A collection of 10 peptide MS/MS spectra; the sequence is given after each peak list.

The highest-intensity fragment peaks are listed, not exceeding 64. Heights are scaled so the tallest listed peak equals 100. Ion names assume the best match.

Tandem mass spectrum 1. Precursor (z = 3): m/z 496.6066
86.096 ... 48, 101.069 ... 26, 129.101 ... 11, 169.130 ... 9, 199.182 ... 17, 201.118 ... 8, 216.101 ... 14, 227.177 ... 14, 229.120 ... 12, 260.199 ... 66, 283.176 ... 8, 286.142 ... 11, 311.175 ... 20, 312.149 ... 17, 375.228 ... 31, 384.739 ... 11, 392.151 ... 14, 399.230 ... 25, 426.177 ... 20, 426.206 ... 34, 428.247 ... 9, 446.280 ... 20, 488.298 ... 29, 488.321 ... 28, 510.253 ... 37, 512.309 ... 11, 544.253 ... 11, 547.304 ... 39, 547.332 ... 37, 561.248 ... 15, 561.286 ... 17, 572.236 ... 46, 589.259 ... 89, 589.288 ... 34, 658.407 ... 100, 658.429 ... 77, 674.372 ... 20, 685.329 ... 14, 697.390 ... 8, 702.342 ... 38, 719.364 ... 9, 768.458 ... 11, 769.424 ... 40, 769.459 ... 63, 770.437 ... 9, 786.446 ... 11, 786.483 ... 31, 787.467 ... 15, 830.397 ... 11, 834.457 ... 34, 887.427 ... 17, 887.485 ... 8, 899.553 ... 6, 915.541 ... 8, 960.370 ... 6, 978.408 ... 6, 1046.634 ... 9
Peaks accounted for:
* 260.199 = y2 +LK
* 375.228 = y3 +D
* 658.407 = y6 +GLL
* 786.483 = y7 +Q
* 899.553 = y8 +I
* 311.175 = b3 +NPV
* 426.206 = b4 +D
* 589.259 = b5 +Y
* 702.342 = b6 +I
* 830.397 = b7 +Q
* 887.427 = b8 +G
* 129.101 = y1-H2O
* 768.458 = y7-H2O
* 769.459 = y7-NH3
* 384.739 = y7-H2O(2+)
* 572.236 = b5-NH3
* 685.329 = b6-NH3
* 283.176 = a3
* 199.182 = internal LL-CO
* 227.177 = internal LL
* 229.120 = internal LD
* 86.096 = Imm-L/I
Call: NPVDYIQGLLDLK - very high, 99%
Elemental formula: C68H110N16O21
Organism: Homo sapiens
Observed mass: 1486.798 Da
Stretches of unproven order: N1-V3, L12-K13

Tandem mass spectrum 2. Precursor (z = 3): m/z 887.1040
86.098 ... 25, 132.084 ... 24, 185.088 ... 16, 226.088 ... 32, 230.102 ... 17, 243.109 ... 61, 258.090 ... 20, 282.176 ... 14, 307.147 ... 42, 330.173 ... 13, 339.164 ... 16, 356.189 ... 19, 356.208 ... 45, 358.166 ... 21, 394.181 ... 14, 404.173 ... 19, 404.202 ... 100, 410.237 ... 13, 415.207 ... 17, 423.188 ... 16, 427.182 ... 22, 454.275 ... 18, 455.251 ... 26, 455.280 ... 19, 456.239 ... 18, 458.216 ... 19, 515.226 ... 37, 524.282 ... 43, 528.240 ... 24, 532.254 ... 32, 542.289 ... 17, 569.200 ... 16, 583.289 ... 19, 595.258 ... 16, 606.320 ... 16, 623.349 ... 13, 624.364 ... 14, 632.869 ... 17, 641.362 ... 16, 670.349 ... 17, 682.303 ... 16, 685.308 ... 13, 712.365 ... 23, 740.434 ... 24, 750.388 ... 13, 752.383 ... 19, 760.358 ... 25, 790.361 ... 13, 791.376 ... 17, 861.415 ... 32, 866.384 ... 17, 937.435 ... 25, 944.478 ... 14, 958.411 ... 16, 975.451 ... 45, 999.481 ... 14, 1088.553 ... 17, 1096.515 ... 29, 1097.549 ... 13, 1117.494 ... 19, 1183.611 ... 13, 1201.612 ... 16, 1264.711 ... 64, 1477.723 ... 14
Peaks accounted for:
* 307.147 = y2 +C[Carbamidomethyl]K
* 404.202 = y3 +P
* 532.254 = y4 +Q
* 760.358 = y6 +EV
* 861.415 = y7 +T
* 975.451 = y8 +N
* 1088.553 = y9 +L
* 1201.612 = y10 +L
* 243.109 = b2 +NQ
* 356.189 = b3 +L
* 542.289 = b5 +VS
* 641.362 = b6 +V
* 740.434 = b7 +V
* 515.226 = y4-NH3
* 958.411 = y8-NH3
* 1183.611 = y10-H2O
* 339.164 = b3-NH3
* 524.282 = b5-H2O
* 623.349 = b6-H2O
* 258.090 = internal PC[Carbamidomethyl]
* 86.098 = Imm-L/I
Call: NQLVSVVEESVC[Carbamidomethyl]NLLNTEVQPC[Carbamidomethyl]K - very high, 99%
Elemental formula: C111H187N31O40S2
Organism: Homo sapiens
Observed mass: 2658.290 Da
Stretches of unproven order: N1-Q2, V4-S5, E8-N13, E18-V19, C22-K23

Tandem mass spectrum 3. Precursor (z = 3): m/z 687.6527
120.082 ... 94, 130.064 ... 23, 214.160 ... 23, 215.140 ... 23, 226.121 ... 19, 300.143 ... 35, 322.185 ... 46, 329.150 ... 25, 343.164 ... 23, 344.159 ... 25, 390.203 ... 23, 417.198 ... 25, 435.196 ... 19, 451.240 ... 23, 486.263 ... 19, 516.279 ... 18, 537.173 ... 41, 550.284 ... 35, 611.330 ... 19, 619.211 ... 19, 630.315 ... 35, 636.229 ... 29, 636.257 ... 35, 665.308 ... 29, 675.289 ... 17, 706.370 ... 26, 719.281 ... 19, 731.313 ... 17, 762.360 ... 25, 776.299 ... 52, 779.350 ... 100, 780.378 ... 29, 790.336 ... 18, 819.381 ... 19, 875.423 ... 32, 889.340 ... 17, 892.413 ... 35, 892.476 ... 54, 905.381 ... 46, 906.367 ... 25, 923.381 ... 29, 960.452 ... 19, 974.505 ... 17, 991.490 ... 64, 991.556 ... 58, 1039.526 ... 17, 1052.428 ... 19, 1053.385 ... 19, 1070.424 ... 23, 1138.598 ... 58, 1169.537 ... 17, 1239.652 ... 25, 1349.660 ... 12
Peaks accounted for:
* 322.185 = y2 +FR
* 451.240 = y3 +E
* 226.121 = y3(2+)
* 892.476 = y7
* 1138.598 = y9 +FV
* 1239.652 = y10 +T
* 537.173 = b4
* 636.257 = b5 +V
* 923.381 = b7 +WT
* 1070.424 = b8 +F
* 1169.537 = b9 +V
* 762.360 = y6-NH3
* 875.423 = y7-NH3
* 974.505 = y8-NH3
* 611.330 = y10-H2O(2+)
* 619.211 = b5-NH3
* 905.381 = b7-H2O
* 906.367 = b7-NH3
* 1052.428 = b8-H2O
* 329.150 = internal DNV
* 343.164 = internal LND
* 120.082 = Imm-F
Call: FC[Carbamidomethyl]DNVWTFVLNDVEFR - high, 90%
Elemental formula: C95H133N23O27S
Organism: Homo sapiens
Observed mass: 2059.936 Da
Stretches of unproven order: F1-N4, L10-V13, F15-R16

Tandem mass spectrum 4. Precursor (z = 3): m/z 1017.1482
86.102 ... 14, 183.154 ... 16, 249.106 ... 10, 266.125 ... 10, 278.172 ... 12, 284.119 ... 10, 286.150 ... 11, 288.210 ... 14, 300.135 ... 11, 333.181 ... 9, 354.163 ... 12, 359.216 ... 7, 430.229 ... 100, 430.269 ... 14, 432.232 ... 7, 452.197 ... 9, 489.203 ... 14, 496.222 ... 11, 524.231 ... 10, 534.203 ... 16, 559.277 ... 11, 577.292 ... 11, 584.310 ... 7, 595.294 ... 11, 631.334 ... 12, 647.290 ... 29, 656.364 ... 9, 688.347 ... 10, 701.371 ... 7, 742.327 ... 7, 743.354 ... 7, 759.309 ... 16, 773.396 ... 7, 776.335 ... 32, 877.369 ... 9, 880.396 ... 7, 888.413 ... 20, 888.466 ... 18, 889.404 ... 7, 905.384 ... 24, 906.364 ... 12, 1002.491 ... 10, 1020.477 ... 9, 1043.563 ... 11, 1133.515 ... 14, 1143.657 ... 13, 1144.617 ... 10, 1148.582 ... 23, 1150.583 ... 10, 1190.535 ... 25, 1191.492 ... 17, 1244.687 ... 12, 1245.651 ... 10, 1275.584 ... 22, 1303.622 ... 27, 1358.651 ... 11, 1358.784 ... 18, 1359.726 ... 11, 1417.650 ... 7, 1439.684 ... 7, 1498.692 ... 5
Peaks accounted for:
* 333.181 = y3 +GEK
* 430.229 = y4 +P
* 559.277 = y5 +E
* 888.413 = y8 +TDL
* 1148.582 = y10 +FL
* 631.334 = y11(2+) +I
* 534.203 = b5
* 647.290 = b6 +L
* 776.335 = b7 +E
* 905.384 = b8 +E
* 759.309 = b7-NH3
Call: [Gln->pyro-Glu]-QHNGNLEEIDGLLDC[Carbamidomethyl]PIFLTDLEPGEK - high, 90%
Elemental formula: C133H205N33O47S
Organism: Homo sapiens
Observed mass: 3048.423 Da
Stretches of unproven order: Q1-N5, I9-P16, F18-L19, T20-L22, G25-K27

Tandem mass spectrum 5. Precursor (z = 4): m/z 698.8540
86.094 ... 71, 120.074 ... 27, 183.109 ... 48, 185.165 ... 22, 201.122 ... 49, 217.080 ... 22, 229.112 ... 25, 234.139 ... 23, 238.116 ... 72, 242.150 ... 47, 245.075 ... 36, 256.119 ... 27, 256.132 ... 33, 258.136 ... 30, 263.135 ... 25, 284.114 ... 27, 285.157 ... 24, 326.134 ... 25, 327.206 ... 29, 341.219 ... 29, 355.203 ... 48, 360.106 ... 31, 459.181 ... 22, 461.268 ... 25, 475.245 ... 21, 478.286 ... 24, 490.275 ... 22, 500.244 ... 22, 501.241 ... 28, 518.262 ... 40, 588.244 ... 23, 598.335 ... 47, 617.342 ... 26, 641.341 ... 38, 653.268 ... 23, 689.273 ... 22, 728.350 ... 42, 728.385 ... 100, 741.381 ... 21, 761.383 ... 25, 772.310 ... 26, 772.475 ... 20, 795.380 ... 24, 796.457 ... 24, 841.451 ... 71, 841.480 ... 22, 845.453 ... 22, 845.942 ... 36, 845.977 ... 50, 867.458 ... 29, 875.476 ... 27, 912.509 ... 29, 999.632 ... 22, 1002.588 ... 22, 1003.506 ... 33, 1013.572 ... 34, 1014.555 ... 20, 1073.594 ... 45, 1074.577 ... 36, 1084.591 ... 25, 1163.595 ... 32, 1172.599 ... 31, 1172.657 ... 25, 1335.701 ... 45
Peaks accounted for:
* 461.268 = y4
* 598.335 = y5 +H
* 761.383 = y6 +Y
* 1073.594 = y9 +AQL
* 1172.657 = y10 +V
* 1335.701 = y11 +Y
* 845.453 = y15(2+)
* 689.273 = b6
* 326.134 = b3-H2O
* 772.310 = b7-H2O
* 201.122 = a2
* 256.132 = internal PSA
* 360.106 = internal DED
* 518.262 = internal PSAVY
* 86.094 = Imm-L/I
Call: EVDEDTTVTIPSAVYVAQLYHQVSK - high, 90%
Elemental formula: C124H194N30O43
Organism: Homo sapiens
Observed mass: 2791.387 Da
Stretches of unproven order: E1-T6, T7-I10, P11-V14, A17-L19, Q22-K25

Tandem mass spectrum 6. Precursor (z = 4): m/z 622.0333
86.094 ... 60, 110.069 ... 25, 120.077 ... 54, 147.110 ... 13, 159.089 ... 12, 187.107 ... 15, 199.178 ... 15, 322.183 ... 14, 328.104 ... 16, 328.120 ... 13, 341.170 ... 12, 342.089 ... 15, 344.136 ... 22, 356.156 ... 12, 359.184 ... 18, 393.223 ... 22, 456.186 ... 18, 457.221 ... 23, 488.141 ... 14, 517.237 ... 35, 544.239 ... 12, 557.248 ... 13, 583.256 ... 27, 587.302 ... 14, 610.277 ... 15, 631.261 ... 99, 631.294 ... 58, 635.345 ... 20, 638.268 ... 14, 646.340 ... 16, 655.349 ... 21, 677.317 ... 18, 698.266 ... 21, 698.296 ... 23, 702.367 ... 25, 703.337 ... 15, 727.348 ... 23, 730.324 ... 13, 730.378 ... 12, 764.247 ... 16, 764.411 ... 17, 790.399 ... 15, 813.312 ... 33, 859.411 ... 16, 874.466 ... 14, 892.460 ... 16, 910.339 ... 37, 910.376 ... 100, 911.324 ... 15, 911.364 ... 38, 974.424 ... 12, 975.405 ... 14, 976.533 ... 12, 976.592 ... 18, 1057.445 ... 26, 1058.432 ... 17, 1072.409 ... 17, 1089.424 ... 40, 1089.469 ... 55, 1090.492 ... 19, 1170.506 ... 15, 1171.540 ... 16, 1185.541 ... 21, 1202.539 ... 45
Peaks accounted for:
* 147.110 = y1 +K
* 583.256 = y4 +C[Carbamidomethyl]EF
* 813.312 = y6 +DD
* 910.376 = y7 +P
* 1057.445 = y8 +F
* 1170.506 = y9 +I
* 1185.541 = y20(2+)
* 517.237 = b5
* 974.424 = b9
* 1089.424 = b10 +D
* 1202.539 = b11 +L
* 356.156 = b3-NH3
* 1072.409 = b10-NH3
* 86.094 = Imm-L/I
Call: DRTSGNVEDDLIIFPDDC[Carbamidomethyl]EFK - very high, 99%
Elemental formula: C106H161N27O40S
Organism: Homo sapiens
Observed mass: 2484.104 Da
Stretches of unproven order: R2-G5, N6-D9, C18-F20

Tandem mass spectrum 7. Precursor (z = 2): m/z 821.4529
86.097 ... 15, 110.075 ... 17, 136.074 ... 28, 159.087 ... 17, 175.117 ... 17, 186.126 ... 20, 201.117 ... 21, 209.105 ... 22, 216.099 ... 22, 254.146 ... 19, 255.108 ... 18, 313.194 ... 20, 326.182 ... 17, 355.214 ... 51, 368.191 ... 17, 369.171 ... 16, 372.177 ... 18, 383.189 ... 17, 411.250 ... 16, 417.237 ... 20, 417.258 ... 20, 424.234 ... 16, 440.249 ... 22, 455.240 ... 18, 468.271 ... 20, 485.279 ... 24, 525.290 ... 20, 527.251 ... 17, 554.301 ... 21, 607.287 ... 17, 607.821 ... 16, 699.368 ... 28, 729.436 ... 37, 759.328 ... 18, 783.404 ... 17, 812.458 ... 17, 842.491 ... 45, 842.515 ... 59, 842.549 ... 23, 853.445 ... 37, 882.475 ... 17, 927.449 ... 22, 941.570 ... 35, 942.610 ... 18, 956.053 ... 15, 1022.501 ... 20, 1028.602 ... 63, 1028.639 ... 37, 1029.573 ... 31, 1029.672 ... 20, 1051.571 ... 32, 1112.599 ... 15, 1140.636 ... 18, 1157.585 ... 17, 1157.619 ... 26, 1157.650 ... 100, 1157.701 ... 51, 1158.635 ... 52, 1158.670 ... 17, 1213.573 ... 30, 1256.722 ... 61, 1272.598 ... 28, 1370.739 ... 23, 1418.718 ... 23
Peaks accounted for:
* 175.117 = y1 +R
* 729.436 = y6
* 842.515 = y7 +L
* 941.570 = y8 +V
* 1028.602 = y9 +S
* 1157.650 = y10 +E
* 1256.722 = y11 +V
* 1370.739 = y12 +N
* 485.279 = b5
* 1112.599 = b11
* 1140.636 = y10-NH3
* 254.146 = b3-H2O
* 368.191 = b4-H2O
* 369.171 = b4-NH3
* 783.404 = b8-NH3
* 812.458 = parent-H2O(2+)
* 86.097 = Imm-L/I
Call: LGTNVESVLQAIIER - high, 90%
Elemental formula: C71H124N20O24
Organism: Homo sapiens
Observed mass: 1640.891 Da
Stretches of unproven order: L1-T3, Q10-A11, I12-E14

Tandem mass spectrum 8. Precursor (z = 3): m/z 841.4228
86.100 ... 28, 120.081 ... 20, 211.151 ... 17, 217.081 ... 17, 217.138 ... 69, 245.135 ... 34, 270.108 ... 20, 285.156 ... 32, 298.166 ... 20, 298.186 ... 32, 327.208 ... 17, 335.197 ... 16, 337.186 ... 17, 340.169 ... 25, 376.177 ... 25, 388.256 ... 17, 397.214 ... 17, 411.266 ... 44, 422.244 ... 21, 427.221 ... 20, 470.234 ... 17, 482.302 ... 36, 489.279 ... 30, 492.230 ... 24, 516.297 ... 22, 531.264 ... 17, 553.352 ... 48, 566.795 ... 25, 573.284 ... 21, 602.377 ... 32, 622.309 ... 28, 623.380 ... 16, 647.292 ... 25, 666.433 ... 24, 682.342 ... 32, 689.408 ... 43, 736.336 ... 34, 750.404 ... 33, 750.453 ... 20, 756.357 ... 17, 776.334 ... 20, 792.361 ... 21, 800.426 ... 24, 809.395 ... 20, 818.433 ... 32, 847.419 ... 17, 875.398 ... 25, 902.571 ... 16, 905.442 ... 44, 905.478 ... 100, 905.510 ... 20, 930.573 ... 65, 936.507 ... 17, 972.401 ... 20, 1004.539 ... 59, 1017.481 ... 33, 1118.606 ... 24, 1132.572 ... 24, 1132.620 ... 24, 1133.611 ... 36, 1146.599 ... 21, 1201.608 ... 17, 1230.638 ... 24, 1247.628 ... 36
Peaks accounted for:
* 489.279 = y4
* 818.433 = y7 +ESL
* 905.478 = y8 +S
* 1004.539 = y9 +V
* 1247.628 = y11 +EN
* 245.135 = b2 +ML
* 376.177 = b3 +M
* 622.309 = b5 +FV
* 1146.599 = b10
* 800.426 = y7-H2O
* 217.138 = a2
* 1118.606 = a10
* 427.221 = internal SPLE
* 492.230 = internal MFVN
* 682.342 = internal PLEENV
* 120.081 = Imm-F
Call: MLMFVNISPLEENVSESLNSLR - high, 90%
Elemental formula: C109H180N28O36S2
Organism: Homo sapiens
Observed mass: 2521.247 Da
Stretches of unproven order: M1-L2, F4-V5, N6-L10, E12-N13, E16-L18, N19-R22

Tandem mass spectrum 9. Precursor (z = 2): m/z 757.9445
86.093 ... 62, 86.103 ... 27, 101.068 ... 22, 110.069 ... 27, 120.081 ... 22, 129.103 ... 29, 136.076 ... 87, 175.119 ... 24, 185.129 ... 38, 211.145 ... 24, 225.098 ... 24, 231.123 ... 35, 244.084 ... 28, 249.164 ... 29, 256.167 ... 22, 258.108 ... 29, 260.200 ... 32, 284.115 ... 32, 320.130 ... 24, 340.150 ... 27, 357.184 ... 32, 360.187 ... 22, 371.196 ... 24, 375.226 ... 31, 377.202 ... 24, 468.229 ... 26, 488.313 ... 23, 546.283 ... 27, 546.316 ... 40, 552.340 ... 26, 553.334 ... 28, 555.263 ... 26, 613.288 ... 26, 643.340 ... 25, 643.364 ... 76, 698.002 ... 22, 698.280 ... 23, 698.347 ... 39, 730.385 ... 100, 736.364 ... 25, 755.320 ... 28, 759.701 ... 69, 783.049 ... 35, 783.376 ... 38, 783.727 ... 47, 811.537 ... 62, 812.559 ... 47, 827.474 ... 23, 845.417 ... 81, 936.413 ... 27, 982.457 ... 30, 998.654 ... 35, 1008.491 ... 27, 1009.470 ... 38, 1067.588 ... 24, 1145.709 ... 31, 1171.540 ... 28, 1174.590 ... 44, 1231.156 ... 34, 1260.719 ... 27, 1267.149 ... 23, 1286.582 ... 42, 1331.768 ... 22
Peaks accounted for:
* 260.200 = y2 +IK
* 375.226 = y3 +D
* 488.313 = y4 +I
* 811.537 = y7 +PLI
* 185.129 = b2 +LA
* 256.167 = b3 +A
* 371.196 = b4 +D
* 129.103 = y1-H2O
* 120.081 = Imm-F
Call: LAADFSVPLIIDIK - high, 90%
Elemental formula: C72H119N15O20
Organism: Homo sapiens
Observed mass: 1513.874 Da
Stretches of unproven order: L1-A2, F5-V7, P8-I10, I13-K14

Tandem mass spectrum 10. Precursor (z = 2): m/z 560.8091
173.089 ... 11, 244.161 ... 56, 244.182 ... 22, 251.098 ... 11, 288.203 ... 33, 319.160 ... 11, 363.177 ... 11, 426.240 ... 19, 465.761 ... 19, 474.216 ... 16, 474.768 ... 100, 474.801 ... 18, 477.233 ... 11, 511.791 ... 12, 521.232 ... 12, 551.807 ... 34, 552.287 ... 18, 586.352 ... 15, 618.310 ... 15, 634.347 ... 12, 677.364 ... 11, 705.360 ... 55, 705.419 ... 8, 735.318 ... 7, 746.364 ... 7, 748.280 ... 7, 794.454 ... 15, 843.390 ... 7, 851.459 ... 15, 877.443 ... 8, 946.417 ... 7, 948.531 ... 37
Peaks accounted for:
* 244.161 = y2 +PK
* 586.352 = y6
* 794.454 = y8 +AH
* 851.459 = y9 +G
* 426.240 = y9(2+)
* 948.531 = y10 +P
* 474.768 = y10(2+)
* 173.089 = b2 +AT
* 877.443 = b10
* 465.761 = y10-H2O(2+)
* 618.310 = b7-H2O
* 746.364 = b9-H2O
* 551.807 = parent-H2O(2+)
* 552.287 = parent-NH3(2+)
* 363.177 = internal PGAH
Call: ATPGAHTGAIPK - high, 90%
Elemental formula: C49H81N15O15
Organism: Homo sapiens
Observed mass: 1119.604 Da
Stretches of unproven order: A1-T2, A5-H6, T7-I10, P11-K12

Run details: The origin of the sample is Homo sapiens. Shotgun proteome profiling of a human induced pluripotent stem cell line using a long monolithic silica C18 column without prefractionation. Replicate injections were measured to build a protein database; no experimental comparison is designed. For digestion, trypsin was used. Analysis was carried out on TripleTOF 5600.